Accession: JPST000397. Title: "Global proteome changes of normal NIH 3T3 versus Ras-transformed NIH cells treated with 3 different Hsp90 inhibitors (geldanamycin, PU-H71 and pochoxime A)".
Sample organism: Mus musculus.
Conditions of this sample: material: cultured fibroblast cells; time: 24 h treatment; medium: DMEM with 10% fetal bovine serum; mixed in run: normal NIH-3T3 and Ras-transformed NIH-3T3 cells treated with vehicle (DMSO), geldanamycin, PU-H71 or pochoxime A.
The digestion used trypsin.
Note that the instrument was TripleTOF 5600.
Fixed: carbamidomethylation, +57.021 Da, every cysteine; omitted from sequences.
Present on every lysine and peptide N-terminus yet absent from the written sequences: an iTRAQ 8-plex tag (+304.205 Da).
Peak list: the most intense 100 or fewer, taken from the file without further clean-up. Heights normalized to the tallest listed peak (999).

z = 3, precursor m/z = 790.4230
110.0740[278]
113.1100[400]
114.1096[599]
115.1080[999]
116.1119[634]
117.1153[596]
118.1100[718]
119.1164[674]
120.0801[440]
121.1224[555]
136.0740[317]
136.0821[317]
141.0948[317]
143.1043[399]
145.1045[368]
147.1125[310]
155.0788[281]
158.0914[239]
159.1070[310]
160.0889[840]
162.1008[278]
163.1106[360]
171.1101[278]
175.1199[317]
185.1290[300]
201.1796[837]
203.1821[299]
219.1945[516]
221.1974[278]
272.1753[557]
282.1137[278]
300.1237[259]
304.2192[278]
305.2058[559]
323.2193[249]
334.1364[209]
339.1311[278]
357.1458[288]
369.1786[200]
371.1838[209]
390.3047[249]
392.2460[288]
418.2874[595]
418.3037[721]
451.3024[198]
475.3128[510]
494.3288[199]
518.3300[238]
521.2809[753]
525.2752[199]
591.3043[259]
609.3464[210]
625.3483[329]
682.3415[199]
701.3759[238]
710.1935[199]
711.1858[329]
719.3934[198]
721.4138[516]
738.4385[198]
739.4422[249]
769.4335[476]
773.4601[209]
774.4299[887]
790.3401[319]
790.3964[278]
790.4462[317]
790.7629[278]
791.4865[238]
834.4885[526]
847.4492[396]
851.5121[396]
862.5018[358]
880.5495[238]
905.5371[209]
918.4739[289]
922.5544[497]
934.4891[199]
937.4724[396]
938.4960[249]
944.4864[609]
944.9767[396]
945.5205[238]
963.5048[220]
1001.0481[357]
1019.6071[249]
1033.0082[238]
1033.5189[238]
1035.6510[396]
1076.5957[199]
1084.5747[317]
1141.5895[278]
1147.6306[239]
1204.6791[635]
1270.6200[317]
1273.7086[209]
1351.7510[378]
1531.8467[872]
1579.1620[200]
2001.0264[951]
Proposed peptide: LGPSDYFGEIALLM[Oxidation]NRPR (confidence 0.90)
Formula: C99[13C]7H169N28[15N]O30S
Theoretical neutral mass: 2368.2516 Da
Precursor error: -1.9 ppm
Bonds covered: 8 of 17
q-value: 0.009
Protein: cAMP-dependent protein kinase type I-alpha regulatory subunit (Prkar1a, Q9DBC7)
Position in protein: 318-335
Residues the ladder does not order: P3-D5, Y6-F7, I10-R16
Peak identities: 115.11 is reporter, 774.43 is b5, 1531.85 is y13-64, 418.30 is b1, 118.11 is reporter, 119.12 is reporter, 116.11 is reporter, 114.11 is reporter, 117.12 is reporter, 272.18 is y2, 121.12 is reporter, 475.31 is b2, 922.55 is y8-64, 113.11 is reporter, 1035.65 is y9-64, 136.07 is immonium Y, 175.12 is y1, 1084.57 is b7, 1270.62 is b9, 1141.59 is b8, 390.30 is a1, 158.09 is y1-17, 738.44 is y6-64